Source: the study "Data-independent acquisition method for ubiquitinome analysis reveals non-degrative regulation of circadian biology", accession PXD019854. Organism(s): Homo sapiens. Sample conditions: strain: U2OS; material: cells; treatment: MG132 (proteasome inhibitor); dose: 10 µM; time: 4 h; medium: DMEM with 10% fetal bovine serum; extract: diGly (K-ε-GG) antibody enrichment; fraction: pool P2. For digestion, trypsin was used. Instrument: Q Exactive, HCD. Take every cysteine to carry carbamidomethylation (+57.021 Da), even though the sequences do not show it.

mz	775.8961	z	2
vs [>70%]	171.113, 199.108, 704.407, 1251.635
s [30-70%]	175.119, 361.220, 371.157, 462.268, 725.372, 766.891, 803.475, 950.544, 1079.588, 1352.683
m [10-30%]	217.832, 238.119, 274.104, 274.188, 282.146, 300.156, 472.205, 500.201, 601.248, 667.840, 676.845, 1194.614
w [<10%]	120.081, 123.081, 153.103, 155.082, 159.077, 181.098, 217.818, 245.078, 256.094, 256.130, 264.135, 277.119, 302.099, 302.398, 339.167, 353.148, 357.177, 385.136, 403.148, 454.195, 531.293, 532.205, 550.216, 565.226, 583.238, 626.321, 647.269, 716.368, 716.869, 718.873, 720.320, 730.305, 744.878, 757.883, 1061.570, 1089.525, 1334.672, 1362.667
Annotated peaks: y1 +R = 175.12, y2 +V = 274.19, y3 +S = 361.22, y4 +T = 462.27, y5 +K[GG] = 704.41, y6 +V = 803.48, y7 +F = 950.54, y8 +E = 1079.59, y9 +D = 1194.61, y10 +G = 1251.64, y10++ = 626.32, y11 +T = 1352.68, y11++ = 676.85, y12++ +P = 725.37, b2 +TP = 199.11, b3 +T = 300.16, b4 +G = 357.18, b5 +D = 472.21, b6 +E = 601.25, b9 +FVK[GG] = 1089.53, y8-H2O = 1061.57, y8-H2O++ = 531.29, y11-H2O = 1334.67, y11-H2O++ = 667.84, y12-H2O++ = 716.37, b2-H2O = 181.10, b3-H2O = 282.15, b4-H2O = 339.17, b5-H2O = 454.20, b6-H2O = 583.24, b7-H2O = 730.31, a2 = 171.11, prec-H2O++ = 766.89, int(TG) = 159.08, int(PTG-H2O) = 238.12, int(DE) = 245.08, int(TGD-H2O) = 256.09, int(PTG) = 256.13, int(TGD) = 274.10, int(EF) = 277.12, int(GDE) = 302.10, int(PTGD) = 371.16, int(TGDE) = 403.15, int(PTGDE) = 500.20, int(PTGDEF) = 647.27, imm. F = 120.08, y12-H2O++ 13C = 716.87
Top hit: TPTGDEFVK[GG]TSVR (confident, 99%)
Elemental formula: C66H107N19O24
Calculated mass: 1549.7736 Da
Error: +2.6 ppm
Backbone bonds with an ion: 12 of 12
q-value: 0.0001
Protein's organism: Homo sapiens
Order not shown by the fragments: none